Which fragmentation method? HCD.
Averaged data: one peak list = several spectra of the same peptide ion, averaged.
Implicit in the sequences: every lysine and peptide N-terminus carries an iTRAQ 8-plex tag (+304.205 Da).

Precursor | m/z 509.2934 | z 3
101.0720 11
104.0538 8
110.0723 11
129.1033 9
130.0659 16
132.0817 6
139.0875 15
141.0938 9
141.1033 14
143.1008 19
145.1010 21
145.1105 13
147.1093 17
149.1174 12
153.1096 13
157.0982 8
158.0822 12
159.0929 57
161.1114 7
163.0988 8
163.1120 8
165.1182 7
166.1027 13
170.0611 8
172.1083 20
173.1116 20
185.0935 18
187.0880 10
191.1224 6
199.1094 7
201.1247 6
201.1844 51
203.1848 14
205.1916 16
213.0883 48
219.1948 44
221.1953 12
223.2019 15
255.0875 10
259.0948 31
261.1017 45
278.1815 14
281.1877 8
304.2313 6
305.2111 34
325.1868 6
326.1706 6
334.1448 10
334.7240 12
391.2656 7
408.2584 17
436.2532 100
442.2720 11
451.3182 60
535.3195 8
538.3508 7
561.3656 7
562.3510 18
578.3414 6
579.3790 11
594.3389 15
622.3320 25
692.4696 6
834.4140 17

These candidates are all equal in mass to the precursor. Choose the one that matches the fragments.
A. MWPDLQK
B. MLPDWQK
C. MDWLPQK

Option A. Totals of matched b and y ions: 5 for A, 3 for B and 3 for C.

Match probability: 99%
Ion assignments:
- 101.0720: imm Q
- 104.0538: imm M
- 159.0929: imm W
- 305.2111: whole tag
- 326.1706: int PDL
- 408.2584: a1
- 436.2532: b1
- 451.3182: y1
- 561.3656: y2-H2O
- 562.3510: y2-NH3
- 579.3790: y2
- 594.3389: a2
- 622.3320: b2
- 834.4140: b4